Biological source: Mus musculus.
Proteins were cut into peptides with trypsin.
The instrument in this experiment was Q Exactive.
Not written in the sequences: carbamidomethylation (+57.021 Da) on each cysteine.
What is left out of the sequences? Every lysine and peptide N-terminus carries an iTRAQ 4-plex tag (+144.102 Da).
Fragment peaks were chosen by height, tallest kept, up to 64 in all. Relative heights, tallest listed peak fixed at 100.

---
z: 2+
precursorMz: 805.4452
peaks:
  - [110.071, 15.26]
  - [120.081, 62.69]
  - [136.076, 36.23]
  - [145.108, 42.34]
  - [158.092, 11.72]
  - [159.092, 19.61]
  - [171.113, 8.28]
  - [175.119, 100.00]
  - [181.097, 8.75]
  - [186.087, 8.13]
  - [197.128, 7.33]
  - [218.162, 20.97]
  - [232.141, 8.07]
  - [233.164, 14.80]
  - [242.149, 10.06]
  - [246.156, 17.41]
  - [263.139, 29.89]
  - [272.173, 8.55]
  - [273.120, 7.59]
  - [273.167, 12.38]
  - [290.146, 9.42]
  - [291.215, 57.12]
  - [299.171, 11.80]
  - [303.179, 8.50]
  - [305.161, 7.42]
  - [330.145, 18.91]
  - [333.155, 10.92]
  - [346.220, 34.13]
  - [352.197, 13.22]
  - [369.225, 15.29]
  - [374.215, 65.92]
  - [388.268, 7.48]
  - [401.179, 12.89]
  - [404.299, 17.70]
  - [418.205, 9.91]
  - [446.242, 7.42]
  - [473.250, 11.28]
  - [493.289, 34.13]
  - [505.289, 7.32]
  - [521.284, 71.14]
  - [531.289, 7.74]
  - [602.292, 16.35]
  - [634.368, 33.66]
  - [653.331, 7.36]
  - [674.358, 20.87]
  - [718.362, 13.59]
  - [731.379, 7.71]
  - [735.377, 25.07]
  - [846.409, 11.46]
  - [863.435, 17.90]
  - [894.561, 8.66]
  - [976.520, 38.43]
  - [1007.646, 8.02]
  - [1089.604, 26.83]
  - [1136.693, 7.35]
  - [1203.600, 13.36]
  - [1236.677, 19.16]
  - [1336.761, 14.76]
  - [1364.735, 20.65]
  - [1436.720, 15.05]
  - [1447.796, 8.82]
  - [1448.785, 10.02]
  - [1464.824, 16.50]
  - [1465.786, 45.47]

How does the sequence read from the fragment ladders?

The precursor ion at m/z 805.4452 carries charge 2+, so its neutral mass is 1608.876 Da.

Reading from the C-terminal end, the y series starts at water plus a proton (19.018):
y1 175.119: +156.101 = R
y2 290.146: +115.027 = D
y3 418.205: +128.059 = Q
y4 531.289: +113.084 = L/I
y6 735.377: +204.088 = a gap (could be F + G, in either order)
y7 863.435: +128.058 = Q
y8 976.520: +113.085 = L/I
y9 1089.604: +113.084 = L/I
y10 1236.677: +147.073 = F
y? 1364.735: +128.058 = a gap (could be Q, or A + G, in either order)
Gap between the last y ion and the whole peptide (MH+): 245.15 = T with the terminal +144.10

b ions in order from the N-terminus, measured from a proton (1.007):
b1 246.156: +245.149 = T with the terminal +144.10
b2 303.179: +57.023 = G
b3 374.215: +71.036 = A
b4 521.284: +147.069 = F
b5 634.368: +113.084 = L/I

That gives TGAFLLQ<gap 204.088>LQDR; these steps do not settle the rest. Read L as L or I.

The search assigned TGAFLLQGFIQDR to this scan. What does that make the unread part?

Gap 204.088 -> GF (204.090)
The peptide's calculated mass is 1608.875 Da.

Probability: 99%
Assignments: immonium F at 120.081, whole tag at 145.108, y1-NH3 at 158.092, y1 at 175.119, internal-QG at 186.087, a1 at 218.162, internal-LQ at 242.149, b1 at 246.156, y2-NH3 at 273.120, y2 at 290.146, internal-LQG at 299.171, b2 at 303.179, internal-QGF at 333.155, a3 at 346.220, b3 at 374.215, y3-NH3 at 401.179, y3 at 418.205, internal-LQGF at 446.242, a4 at 493.289, b4 at 521.284, y4 at 531.289, b5 at 634.368, y12-NH3++ at 674.358, y6 at 735.377, y7-NH3 at 846.409, y7 at 863.435, y8 at 976.520, y9 at 1089.604, y10 at 1236.677, y12 at 1364.735